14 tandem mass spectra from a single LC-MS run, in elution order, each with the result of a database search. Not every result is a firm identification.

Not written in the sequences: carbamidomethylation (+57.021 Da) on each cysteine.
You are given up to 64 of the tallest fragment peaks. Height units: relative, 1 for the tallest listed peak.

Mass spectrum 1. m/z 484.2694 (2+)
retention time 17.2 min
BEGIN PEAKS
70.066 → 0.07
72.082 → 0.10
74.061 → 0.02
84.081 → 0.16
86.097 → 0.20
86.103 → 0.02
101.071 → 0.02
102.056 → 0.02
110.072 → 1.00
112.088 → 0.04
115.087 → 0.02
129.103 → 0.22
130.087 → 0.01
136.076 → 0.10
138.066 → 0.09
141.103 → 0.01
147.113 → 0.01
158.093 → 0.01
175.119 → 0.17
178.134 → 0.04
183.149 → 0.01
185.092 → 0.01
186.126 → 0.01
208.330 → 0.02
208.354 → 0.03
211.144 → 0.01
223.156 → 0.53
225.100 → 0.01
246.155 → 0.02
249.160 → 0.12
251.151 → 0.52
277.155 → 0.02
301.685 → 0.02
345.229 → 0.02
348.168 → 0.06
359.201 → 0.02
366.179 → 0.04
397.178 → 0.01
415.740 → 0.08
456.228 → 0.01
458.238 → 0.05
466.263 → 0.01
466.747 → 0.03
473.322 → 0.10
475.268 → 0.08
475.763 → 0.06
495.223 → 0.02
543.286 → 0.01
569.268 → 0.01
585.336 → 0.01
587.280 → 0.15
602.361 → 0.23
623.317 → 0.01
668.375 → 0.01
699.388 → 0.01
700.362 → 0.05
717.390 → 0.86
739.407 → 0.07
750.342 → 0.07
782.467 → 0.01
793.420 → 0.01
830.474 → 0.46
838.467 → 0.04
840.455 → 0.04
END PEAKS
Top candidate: HLDEKVAR, probability 99%
Formula: C41H70N14O13
Theoretical neutral mass: 966.5247 Da
Precursor error: -0.4 ppm
Assignments: 175.119 [y(1)], 246.155 [y(2)], 345.229 [y(3)], 473.322 [y(4)], 602.361 [y(5)], 301.685 [y(5)^2], 717.390 [y(6)], 359.201 [y(6)^2], 830.474 [y(7)], 415.740 [y(7)^2], 251.151 [b(2)], 366.179 [b(3)], 495.223 [b(4)], 623.317 [b(5)], 793.420 [b(7)], 158.093 [y(1)-17], 585.336 [y(5)-17], 699.388 [y(6)-18], 700.362 [y(6)-17], 348.168 [b(3)-18], 223.156 [a(2)], 475.268 [prec-18^2], 475.763 [prec-17^2], 72.082 [Imm-V], 84.081 [Imm-K-17], 86.097 [Imm-L/I], 102.056 [Imm-E], 110.072 [Imm-H], 112.088 [Imm-R-17]

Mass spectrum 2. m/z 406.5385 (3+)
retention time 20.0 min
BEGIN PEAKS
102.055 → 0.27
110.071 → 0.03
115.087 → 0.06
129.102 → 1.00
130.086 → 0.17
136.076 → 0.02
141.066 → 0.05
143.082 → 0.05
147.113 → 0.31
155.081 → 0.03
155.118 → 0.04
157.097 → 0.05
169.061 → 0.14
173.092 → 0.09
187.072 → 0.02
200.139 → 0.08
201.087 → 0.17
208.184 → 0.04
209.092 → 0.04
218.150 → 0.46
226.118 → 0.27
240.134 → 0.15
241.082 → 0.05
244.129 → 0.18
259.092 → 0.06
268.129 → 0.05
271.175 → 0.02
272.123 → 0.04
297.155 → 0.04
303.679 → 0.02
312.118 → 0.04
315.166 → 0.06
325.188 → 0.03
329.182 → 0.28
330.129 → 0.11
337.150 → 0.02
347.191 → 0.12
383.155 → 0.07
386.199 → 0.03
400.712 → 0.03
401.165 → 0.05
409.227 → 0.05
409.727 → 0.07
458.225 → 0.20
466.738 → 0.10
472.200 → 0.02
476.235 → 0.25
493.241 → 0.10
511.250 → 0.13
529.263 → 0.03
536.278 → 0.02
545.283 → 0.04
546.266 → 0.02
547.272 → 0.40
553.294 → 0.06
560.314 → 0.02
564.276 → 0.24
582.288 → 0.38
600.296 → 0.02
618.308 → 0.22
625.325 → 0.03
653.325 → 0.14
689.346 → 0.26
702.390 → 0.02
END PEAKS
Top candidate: EGVDKAAAEEAK, probability 99%
Formula: C50H84N14O21
Theoretical neutral mass: 1216.5935 Da
Precursor error: +0.1 ppm
Assignments: 147.113 [y(1)], 218.150 [y(2)], 347.191 [y(3)], 476.235 [y(4)], 547.272 [y(5)], 618.308 [y(6)], 689.346 [y(7)], 409.227 [y(8)^2], 466.738 [y(9)^2], 187.072 [b(2)], 401.165 [b(4)], 529.263 [b(5)], 600.296 [b(6)], 129.102 [y(1)-18], 130.086 [y(1)-17], 200.139 [y(2)-18], 329.182 [y(3)-18], 458.225 [y(4)-18], 400.712 [y(8)-17^2], 169.061 [b(2)-18], 268.129 [b(3)-18], 383.155 [b(4)-18], 511.250 [b(5)-18], 582.288 [b(6)-18], 653.325 [b(7)-18], 102.055 [a(1)], 115.087 [int. AA-28], 143.082 [int. AA], 157.097 [int. GV], 173.092 [int. AE-28], 201.087 [int. AE], 241.082 [int. EE-18], 244.129 [int. DK], 259.092 [int. EE], 271.175 [int. KAA], 272.123 [int. GVD], 312.118 [int. AEE-18], 315.166 [int. DKA], 330.129 [int. AEE]

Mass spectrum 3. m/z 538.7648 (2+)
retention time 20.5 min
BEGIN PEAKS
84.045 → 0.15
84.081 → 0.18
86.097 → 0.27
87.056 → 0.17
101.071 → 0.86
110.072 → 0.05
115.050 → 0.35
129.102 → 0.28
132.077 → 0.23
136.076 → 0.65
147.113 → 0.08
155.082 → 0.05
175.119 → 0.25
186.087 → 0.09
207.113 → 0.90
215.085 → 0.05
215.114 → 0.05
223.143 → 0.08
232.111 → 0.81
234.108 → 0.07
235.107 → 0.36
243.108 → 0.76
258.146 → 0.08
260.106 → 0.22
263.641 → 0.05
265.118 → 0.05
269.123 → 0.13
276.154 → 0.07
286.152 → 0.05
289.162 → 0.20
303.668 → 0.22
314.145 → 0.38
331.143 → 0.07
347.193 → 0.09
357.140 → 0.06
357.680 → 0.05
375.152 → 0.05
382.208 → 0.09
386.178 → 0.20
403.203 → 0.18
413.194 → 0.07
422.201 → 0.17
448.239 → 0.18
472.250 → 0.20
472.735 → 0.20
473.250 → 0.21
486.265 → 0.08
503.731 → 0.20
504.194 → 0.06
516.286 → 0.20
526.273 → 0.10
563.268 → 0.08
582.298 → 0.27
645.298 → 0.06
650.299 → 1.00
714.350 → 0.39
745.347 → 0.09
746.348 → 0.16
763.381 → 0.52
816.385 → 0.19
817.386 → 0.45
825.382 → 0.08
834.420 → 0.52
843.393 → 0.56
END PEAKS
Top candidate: GGQAISDTAEK, probability 99%
Formula: C43H73N13O19
Theoretical neutral mass: 1075.5146 Da
Precursor error: +0.4 ppm
Assignments: 147.113 [y(1)], 276.154 [y(2)], 347.193 [y(3)], 448.239 [y(4)], 563.268 [y(5)], 650.299 [y(6)], 763.381 [y(7)], 834.420 [y(8)], 115.050 [b(2)], 243.108 [b(3)], 314.145 [b(4)], 129.102 [y(1)-18], 258.146 [y(2)-18], 746.348 [y(7)-17], 817.386 [y(8)-17], 472.735 [y(9)-18^2], 87.056 [a(2)], 215.114 [a(3)], 286.152 [a(4)], 375.152 [int. SDTA], 84.045 [Imm-E-18], 84.081 [Imm-K-17], 86.097 [Imm-L/I], 101.071 [Imm-Q]

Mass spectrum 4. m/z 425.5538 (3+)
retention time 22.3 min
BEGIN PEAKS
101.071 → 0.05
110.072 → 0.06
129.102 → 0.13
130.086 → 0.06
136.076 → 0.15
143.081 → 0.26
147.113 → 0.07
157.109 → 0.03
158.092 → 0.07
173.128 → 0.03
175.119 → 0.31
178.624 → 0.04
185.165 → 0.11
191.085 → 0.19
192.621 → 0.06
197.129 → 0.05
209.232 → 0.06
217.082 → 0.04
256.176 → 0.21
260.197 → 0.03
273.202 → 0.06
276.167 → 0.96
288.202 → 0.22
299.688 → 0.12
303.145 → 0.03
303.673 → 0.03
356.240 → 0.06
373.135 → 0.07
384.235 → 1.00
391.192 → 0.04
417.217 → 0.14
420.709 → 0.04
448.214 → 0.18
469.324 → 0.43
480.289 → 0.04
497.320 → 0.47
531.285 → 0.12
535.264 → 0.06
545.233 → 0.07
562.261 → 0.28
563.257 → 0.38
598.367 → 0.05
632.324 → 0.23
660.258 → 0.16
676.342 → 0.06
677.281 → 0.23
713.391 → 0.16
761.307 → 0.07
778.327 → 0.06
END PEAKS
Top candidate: RVQITDNGDTR, probability 99%
Formula: C50H87N19O20
Theoretical neutral mass: 1273.6375 Da
Precursor error: +1.6 ppm
Assignments: 175.119 [y(1)], 276.167 [y(2)], 391.192 [y(3)], 448.214 [y(4)], 562.261 [y(5)], 677.281 [y(6)], 778.327 [y(7)], 256.176 [b(2)], 384.235 [b(3)], 192.621 [b(3)^2], 497.320 [b(4)], 598.367 [b(5)], 299.688 [b(5)^2], 713.391 [b(6)], 157.109 [y(1)-18], 158.092 [y(1)-17], 545.233 [y(5)-17], 660.258 [y(6)-17], 761.307 [y(7)-17], 480.289 [b(4)-17], 356.240 [a(3)], 469.324 [a(4)], 217.082 [int. TD], 101.071 [Imm-Q]

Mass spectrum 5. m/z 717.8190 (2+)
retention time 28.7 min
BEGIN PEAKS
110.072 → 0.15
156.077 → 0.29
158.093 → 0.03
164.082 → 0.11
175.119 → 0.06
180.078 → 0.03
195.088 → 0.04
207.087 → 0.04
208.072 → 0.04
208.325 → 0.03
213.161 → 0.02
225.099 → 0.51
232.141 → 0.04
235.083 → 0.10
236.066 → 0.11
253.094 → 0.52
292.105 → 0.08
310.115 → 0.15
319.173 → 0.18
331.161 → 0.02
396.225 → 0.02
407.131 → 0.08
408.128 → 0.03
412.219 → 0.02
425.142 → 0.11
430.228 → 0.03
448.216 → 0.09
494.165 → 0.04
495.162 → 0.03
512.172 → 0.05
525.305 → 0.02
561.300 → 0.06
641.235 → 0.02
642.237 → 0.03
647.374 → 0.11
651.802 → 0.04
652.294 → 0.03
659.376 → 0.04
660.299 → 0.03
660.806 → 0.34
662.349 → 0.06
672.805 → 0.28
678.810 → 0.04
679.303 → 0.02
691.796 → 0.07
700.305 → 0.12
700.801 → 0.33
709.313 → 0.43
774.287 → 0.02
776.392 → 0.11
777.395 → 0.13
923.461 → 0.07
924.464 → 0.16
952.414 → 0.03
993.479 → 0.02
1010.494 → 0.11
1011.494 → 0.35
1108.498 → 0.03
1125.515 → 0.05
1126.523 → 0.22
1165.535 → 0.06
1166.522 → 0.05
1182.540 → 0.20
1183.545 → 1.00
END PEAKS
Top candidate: DHGDSFNTLESGR, probability 99%
Formula: C58H87N19O24
Theoretical neutral mass: 1433.6171 Da
Precursor error: +4.4 ppm
Assignments: 175.119 [y(1)], 232.141 [y(2)], 319.173 [y(3)], 448.216 [y(4)], 561.300 [y(5)], 662.349 [y(6)], 776.392 [y(7)], 923.461 [y(8)], 1010.494 [y(9)], 1125.515 [y(10)], 1182.540 [y(11)], 660.299 [y(12)^2], 253.094 [b(2)], 310.115 [b(3)], 425.142 [b(4)], 512.172 [b(5)], 158.093 [y(1)-17], 1108.498 [y(10)-17], 235.083 [b(2)-18], 292.105 [b(3)-18], 407.131 [b(4)-18], 494.165 [b(5)-18], 641.235 [b(6)-18], 225.099 [a(2)], 195.088 [int. HG], 110.072 [Imm-H]

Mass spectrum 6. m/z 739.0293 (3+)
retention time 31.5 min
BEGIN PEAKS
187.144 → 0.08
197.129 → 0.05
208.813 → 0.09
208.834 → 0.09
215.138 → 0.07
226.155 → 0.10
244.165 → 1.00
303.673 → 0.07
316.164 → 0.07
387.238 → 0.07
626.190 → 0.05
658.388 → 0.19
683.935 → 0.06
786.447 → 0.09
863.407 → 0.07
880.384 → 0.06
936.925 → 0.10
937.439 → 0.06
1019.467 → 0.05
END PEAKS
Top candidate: ITEM(+15.99)VHNEDKSEGAPAFVPK, probability 90%
Formula: C96H151N25O33S
Theoretical neutral mass: 2214.0627 Da
Precursor error: +1.5 ppm
Assignments: 244.165 [y(2)], 658.388 [y(6)], 786.447 [y(8)], 215.138 [b(2)], 936.925 [b(17)^2], 226.155 [y(2)-18], 197.129 [b(2)-18], 187.144 [a(2)], 316.164 [int. PAF]

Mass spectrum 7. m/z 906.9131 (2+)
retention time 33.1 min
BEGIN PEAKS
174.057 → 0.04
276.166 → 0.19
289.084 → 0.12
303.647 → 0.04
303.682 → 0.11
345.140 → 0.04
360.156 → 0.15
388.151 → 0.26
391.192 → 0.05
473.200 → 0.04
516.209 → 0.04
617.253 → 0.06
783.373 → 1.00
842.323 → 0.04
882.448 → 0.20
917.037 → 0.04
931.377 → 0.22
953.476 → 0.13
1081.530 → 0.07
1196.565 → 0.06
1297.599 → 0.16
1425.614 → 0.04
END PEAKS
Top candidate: (+42.01)-MDVQTDQAVPSAHDTR, probability 99%
Formula: C73H117N23O29S
Theoretical neutral mass: 1811.8108 Da
Precursor error: +0.5 ppm
Assignments: 276.166 [y(2)], 391.192 [y(3)], 783.373 [y(7)], 882.448 [y(8)], 953.476 [y(9)], 1081.530 [y(10)], 1196.565 [y(11)], 1297.599 [y(12)], 174.057 [b(1)], 289.084 [b(2)], 388.151 [b(3)], 516.209 [b(4)], 617.253 [b(5)], 931.377 [b(8)], 842.323 [b(7)-18], 360.156 [a(3)], 345.140 [int. QTD], 473.200 [int. QTDQ]

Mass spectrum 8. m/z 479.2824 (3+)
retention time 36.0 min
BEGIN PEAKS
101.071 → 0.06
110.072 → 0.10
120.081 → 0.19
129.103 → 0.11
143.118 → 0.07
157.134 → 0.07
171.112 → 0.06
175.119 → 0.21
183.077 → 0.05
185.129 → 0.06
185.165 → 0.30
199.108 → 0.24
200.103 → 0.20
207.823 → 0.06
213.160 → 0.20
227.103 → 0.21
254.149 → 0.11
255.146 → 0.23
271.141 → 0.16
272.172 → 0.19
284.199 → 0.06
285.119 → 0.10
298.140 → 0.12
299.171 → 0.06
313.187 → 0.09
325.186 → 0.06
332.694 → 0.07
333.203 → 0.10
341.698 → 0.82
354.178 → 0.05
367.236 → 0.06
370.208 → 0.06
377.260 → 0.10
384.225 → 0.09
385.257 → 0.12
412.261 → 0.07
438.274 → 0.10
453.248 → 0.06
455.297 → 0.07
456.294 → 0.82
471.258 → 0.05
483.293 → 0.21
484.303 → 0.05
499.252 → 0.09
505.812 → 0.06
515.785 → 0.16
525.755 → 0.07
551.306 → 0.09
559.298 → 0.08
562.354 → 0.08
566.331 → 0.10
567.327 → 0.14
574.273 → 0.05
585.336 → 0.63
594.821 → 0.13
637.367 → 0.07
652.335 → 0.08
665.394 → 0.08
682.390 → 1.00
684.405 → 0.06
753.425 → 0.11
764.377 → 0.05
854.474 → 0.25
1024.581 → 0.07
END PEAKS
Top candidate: VLAQAVTAPEALPR, probability 99%
Formula: C64H110N18O19
Theoretical neutral mass: 1434.8195 Da
Precursor error: +4.1 ppm
Assignments: 175.119 [y(1)], 272.172 [y(2)], 385.257 [y(3)], 456.294 [y(4)], 585.336 [y(5)], 682.390 [y(6)], 341.698 [y(6)^2], 753.425 [y(7)], 854.474 [y(8)], 1024.581 [y(10)], 213.160 [b(2)], 284.199 [b(3)], 412.261 [b(4)], 483.293 [b(5)], 255.146 [y(2)-17], 567.327 [y(5)-18], 332.694 [y(6)-18^2], 665.394 [b(7)-18], 185.165 [a(2)], 455.297 [a(5)], 143.118 [int. AV-28], 157.134 [int. LA-28], 171.112 [int. AV], 185.129 [int. LA], 199.108 [int. PE-28], 200.103 [int. AQ], 227.103 [int. PE], 271.141 [int. AQA], 298.140 [int. APE], 299.171 [int. QAV], 313.187 [int. LAQ], 370.208 [int. AQAV], 384.225 [int. LAQA], 101.071 [Imm-Q]

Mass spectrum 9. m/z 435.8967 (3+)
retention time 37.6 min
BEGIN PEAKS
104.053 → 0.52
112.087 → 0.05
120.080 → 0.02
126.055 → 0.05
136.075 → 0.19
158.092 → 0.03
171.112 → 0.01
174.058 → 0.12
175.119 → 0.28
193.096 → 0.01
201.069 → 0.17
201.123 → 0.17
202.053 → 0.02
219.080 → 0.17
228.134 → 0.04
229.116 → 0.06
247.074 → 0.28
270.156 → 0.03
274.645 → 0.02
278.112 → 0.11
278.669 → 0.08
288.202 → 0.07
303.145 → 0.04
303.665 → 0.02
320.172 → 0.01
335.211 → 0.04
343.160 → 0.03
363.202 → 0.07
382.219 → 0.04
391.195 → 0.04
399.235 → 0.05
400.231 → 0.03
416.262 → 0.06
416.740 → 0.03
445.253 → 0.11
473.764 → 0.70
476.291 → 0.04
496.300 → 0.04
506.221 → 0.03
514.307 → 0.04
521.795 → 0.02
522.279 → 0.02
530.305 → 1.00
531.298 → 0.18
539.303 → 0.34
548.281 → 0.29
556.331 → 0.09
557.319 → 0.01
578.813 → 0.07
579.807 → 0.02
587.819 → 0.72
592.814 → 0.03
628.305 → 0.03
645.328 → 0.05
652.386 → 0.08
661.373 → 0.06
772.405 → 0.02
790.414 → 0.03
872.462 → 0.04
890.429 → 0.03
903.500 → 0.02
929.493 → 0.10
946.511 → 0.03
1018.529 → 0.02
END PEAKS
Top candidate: MDLGGYLPQRR, probability 99%
Formula: C56H92N18O16S
Theoretical neutral mass: 1304.6659 Da
Precursor error: +1.8 ppm
Assignments: 175.119 [y(1)], 556.331 [y(4)], 278.669 [y(4)^2], 335.211 [y(5)^2], 416.740 [y(6)^2], 445.253 [y(7)^2], 946.511 [y(8)], 473.764 [y(8)^2], 530.305 [y(9)^2], 587.819 [y(10)^2], 247.074 [b(2)], 158.092 [y(1)-17], 539.303 [y(4)-17], 270.156 [y(4)-17^2], 652.386 [y(5)-17], 929.493 [y(8)-17], 521.795 [y(9)-17^2], 578.813 [y(10)-18^2], 219.080 [a(2)], 171.112 [int. LG], 201.123 [int. DL-28], 228.134 [int. LGG], 229.116 [int. DL], 278.112 [int. GGY], 343.160 [int. DLGG], 382.219 [int. PQR], 391.195 [int. LGGY], 104.053 [Imm-M], 112.087 [Imm-R-17], 136.075 [Imm-Y]
Probable co-eluting peptide: YRLDLNDQLR, charge 3, m/z 435.90; its peaks: 288.202 [y(2)], 320.172 [b(2)], 416.262 [y(3)], 548.281 [b(4)], 645.328 [y(5)], 890.429 [b(7)]

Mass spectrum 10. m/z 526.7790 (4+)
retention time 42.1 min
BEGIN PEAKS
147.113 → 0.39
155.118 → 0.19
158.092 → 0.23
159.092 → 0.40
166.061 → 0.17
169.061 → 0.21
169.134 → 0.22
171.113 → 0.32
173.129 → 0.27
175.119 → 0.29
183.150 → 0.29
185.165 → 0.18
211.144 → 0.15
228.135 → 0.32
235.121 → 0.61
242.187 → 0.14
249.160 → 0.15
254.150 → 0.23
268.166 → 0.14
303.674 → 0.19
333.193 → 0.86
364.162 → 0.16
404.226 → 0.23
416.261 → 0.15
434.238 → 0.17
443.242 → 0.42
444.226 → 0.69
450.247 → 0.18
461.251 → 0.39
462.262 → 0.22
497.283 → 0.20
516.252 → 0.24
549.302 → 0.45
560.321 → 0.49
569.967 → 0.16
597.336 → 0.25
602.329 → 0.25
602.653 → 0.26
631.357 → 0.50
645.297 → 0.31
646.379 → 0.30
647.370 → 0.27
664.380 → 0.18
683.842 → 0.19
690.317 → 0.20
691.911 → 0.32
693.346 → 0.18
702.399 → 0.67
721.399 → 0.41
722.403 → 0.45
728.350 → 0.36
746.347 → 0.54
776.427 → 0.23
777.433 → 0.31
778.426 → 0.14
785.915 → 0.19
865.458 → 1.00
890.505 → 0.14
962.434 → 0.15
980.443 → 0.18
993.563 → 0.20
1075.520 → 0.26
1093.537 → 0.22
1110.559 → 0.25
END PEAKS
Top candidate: EGLPHETFSLKYAAVQWK, probability 99%
Formula: C99H146N24O27
Theoretical neutral mass: 2103.0789 Da
Precursor error: +3.8 ppm
Assignments: 147.113 [y(1)], 333.193 [y(2)], 461.251 [y(3)], 560.321 [y(4)], 631.357 [y(5)], 702.399 [y(6)], 865.458 [y(7)], 993.563 [y(8)], 497.283 [y(8)^2], 597.336 [y(10)^2], 721.399 [y(12)^2], 785.915 [y(13)^2], 569.967 [y(14)^3], 443.242 [y(3)-18], 444.226 [y(3)-17], 169.061 [b(2)-18], 516.252 [b(5)-18], 645.297 [b(6)-18], 746.347 [b(7)-18], 980.443 [b(9)-18], 1093.537 [b(10)-18], 693.346 [b(12)-17^2], 171.113 [int. GL], 183.150 [int. LP-28], 211.144 [int. LP], 228.135 [int. VQ], 235.121 [int. PH], 242.187 [int. LK], 268.166 [int. GLP], 364.162 [int. PHE], 434.238 [int. KYAA], 159.092 [Imm-W]

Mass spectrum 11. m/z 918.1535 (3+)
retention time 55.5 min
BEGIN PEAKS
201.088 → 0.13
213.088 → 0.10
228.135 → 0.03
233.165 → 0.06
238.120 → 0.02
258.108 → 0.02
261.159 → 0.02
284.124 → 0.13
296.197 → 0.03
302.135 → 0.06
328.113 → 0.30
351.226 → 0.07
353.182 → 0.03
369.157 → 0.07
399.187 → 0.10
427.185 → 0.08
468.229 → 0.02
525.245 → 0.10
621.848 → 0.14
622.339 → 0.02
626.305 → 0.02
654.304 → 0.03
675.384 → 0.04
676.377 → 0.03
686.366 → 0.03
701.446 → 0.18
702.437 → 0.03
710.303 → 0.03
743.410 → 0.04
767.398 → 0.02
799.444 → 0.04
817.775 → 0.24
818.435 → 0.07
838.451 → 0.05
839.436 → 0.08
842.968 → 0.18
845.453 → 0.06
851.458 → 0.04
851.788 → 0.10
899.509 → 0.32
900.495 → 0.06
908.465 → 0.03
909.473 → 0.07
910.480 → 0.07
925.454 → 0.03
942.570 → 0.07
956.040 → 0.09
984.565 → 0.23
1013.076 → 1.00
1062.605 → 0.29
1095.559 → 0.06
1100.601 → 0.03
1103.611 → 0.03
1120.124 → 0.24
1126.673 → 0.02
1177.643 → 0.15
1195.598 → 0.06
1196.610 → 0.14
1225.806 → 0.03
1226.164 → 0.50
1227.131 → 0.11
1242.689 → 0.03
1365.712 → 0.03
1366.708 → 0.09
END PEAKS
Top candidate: EATPDDVGGILSLIEPLESDGTLVRR, probability 99%
Formula: C118H198N32O43
Theoretical neutral mass: 2751.4291 Da
Precursor error: +3.5 ppm
Assignments: 701.446 [y(6)], 351.226 [y(6)^2], 1242.689 [y(11)], 621.848 [y(11)^2], 686.366 [y(12)^2], 799.444 [y(14)^2], 842.968 [y(15)^2], 899.509 [y(16)^2], 956.040 [y(17)^2], 984.565 [y(18)^2], 1013.076 [y(19)^2], 1062.605 [y(20)^2], 1120.124 [y(21)^2], 1177.643 [y(22)^2], 1226.164 [y(23)^2], 817.775 [y(23)^3], 851.458 [y(24)^3], 201.088 [b(2)], 302.135 [b(3)], 399.187 [b(4)], 284.124 [b(3)-18], 710.303 [b(7)-18], 213.088 [int. PD], 228.135 [int. GGI], 328.113 [int. PDD], 427.185 [int. PDDV], 851.788 [y(24)^3 isotope]

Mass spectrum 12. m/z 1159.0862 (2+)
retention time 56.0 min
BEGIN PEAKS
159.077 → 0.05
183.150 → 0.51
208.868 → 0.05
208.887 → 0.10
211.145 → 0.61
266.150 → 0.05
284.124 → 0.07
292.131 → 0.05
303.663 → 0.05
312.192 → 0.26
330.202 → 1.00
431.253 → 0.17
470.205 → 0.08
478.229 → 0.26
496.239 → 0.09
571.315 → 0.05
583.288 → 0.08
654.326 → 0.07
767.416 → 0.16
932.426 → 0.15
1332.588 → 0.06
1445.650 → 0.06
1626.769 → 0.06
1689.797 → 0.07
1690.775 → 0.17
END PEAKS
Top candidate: IAPGEWIYADEDGVLVSATPLT, probability 60%
Assignments: 330.202 [y(3)], 431.253 [y(4)], 654.326 [b(6)], 767.416 [b(7)], 312.192 [y(3)-18], 571.315 [y(6)-18], 284.124 [int. PGE], 470.205 [int. PGEW], 583.288 [int. PGEWI]

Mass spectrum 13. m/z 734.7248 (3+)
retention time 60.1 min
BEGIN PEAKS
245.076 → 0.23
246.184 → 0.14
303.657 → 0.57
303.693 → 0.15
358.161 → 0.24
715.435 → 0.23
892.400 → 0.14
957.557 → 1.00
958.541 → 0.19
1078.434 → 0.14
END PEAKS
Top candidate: EDILAAVEGM(+15.99)TVLELNELVK, probability 90%
Formula: C96H164N22O34S
Theoretical neutral mass: 2201.1501 Da
Precursor error: +1.1 ppm
Assignments: 246.184 [y(2)], 715.435 [y(6)], 957.557 [y(8)], 245.076 [b(2)], 358.161 [b(3)]

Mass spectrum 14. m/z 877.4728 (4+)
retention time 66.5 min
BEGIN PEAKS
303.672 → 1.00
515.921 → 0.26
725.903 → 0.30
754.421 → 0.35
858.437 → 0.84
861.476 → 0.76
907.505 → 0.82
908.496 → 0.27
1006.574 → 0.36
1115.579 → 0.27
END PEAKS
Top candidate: IHPTAIVEPGAQIDESVEIGPYAIVGPHVTIGAR, probability 60%
Assignments: 907.505 [y(9)], 1006.574 [y(10)], 725.903 [y(14)^2], 754.421 [y(15)^2], 861.476 [b(8)]

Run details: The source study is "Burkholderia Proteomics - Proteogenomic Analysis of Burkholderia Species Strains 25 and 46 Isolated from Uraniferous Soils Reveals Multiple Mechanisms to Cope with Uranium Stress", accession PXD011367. Taxon: Burkholderia sp. H5.7(2011). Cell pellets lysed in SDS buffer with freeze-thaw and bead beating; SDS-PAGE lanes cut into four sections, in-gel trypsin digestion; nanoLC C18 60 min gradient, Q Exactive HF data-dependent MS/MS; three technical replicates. Experimental condition: strain: SRS-46; genome: SAMN08567954; material: cells; treatment: untreated (no uranium); dose: 0 µM uranium; time: 1 day; medium: 4 M medium with 0.04% yeast extract. Protein cleavage by trypsin.